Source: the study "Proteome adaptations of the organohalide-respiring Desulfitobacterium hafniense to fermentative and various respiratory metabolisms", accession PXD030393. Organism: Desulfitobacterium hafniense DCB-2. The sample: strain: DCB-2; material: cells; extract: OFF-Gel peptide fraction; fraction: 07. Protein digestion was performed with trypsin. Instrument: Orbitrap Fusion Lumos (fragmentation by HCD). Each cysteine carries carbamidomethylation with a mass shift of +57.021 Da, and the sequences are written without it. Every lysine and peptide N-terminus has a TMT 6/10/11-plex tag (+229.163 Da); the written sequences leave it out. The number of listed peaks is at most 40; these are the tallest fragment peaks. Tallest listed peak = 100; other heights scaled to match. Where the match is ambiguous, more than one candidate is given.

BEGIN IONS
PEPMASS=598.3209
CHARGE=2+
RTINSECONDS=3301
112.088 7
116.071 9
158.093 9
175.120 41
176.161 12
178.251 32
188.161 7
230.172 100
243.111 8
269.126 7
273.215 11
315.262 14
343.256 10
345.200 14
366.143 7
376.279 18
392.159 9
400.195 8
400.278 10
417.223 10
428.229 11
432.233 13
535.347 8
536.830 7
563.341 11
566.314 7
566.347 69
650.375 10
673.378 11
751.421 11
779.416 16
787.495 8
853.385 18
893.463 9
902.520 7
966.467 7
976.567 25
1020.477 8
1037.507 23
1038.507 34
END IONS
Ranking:
#1 IGYSENQR, probability 99%
Mods: only the fixed ones | Mass error: +6.4 ppm | Explained intensity: 45% | Cleavages seen: 7 of 7 | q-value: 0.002 | Protein match: Large ribosomal subunit protein uL30 (rpmD, B8G1Y4) | Protein positions: 12-19 | Peptide ends: one end was not made by the enzyme | Residues whose order the peaks leave open: none
Interpreted peaks: 112.09 -> immonium R-NH3, 158.09 -> y(1)-NH3, 175.12 -> y(1), 230.17 -> tag ion, 315.26 -> a(1), 343.26 -> b(1), 400.20 -> y(3)-NH3, 400.28 -> b(2), 417.22 -> y(3), 535.35 -> a(3), 563.34 -> b(3), 650.38 -> b(4), 751.42 -> a(5), 779.42 -> b(5), 853.39 -> y(7), 893.46 -> b(6)